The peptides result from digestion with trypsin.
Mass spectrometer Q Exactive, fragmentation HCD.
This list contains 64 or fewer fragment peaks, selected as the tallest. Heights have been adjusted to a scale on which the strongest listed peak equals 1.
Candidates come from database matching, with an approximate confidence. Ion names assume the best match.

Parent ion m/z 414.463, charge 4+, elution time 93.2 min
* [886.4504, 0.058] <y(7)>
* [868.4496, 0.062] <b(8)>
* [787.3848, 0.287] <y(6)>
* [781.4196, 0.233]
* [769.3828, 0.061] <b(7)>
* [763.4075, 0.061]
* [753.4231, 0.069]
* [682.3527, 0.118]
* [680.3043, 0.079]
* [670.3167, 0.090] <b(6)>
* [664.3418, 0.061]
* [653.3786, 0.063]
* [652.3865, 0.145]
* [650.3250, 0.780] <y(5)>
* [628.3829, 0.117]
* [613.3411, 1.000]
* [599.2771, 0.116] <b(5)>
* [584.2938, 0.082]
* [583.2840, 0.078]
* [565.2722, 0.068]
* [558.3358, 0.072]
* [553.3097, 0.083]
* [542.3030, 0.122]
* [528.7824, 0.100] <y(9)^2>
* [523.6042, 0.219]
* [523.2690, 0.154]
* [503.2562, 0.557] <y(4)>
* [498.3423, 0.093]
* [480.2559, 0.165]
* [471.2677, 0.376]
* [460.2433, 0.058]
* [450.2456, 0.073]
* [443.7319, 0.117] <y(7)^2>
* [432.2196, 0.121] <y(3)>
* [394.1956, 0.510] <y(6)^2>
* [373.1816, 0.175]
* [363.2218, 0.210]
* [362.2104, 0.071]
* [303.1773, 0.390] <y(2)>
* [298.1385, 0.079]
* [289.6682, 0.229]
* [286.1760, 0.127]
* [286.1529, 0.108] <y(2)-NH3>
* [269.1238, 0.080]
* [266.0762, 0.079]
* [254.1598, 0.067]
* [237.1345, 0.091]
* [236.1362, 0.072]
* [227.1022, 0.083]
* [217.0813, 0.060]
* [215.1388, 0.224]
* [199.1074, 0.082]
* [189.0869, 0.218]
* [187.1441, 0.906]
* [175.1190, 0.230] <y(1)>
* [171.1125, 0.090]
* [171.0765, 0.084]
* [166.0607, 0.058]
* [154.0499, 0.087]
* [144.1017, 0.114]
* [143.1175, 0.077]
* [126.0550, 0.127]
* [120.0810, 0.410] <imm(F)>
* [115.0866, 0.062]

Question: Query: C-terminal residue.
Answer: Residue: arginine (R).

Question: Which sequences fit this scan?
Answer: TERPDAVVHFAEQR
Certainty: high
Also possible: none close

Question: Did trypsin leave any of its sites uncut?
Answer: Zero missed sites.

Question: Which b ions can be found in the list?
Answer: b5, b6, b7 and b8.

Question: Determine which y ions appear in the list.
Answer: y1, y2, y3, y4, y5, y6, y7 and y9.